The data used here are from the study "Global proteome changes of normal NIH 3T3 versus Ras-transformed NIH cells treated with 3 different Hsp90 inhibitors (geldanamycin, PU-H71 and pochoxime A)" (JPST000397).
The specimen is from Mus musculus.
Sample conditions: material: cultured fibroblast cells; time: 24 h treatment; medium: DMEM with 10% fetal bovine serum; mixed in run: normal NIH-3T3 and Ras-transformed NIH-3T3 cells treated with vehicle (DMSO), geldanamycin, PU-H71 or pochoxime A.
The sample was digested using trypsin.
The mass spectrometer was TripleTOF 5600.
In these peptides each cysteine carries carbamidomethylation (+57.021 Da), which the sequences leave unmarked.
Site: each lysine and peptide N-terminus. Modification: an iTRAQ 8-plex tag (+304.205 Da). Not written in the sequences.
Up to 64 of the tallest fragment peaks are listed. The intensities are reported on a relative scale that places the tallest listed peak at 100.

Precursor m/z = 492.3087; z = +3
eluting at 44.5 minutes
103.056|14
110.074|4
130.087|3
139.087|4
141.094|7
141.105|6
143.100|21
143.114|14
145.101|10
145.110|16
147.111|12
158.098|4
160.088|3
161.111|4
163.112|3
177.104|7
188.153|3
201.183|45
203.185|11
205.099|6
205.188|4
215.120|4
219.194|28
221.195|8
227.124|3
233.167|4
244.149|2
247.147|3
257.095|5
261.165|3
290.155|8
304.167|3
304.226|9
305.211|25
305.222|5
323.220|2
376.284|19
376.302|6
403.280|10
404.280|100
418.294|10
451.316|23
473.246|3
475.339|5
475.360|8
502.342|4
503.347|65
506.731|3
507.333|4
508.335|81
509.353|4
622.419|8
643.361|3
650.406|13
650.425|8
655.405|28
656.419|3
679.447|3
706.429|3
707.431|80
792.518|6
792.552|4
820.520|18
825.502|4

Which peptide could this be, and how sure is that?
{"VVFGLFGK": "firm"}

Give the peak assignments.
{"y1 +K": 451.316, "y2 +G": 508.335, "y3 +F": 655.405, "y5 +GL": 825.502, "b1 +V": 404.280, "b2 +V": 503.347, "b3 +F": 650.425, "b4 +G": 707.431, "b5 +L": 820.520, "a1": 376.284, "a2": 475.360, "a3": 622.419, "intact tag": 305.211}

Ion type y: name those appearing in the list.
y1, y2, y3 and y5.

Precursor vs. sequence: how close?
Computed m/z 492.3129, giving -8.5 ppm error.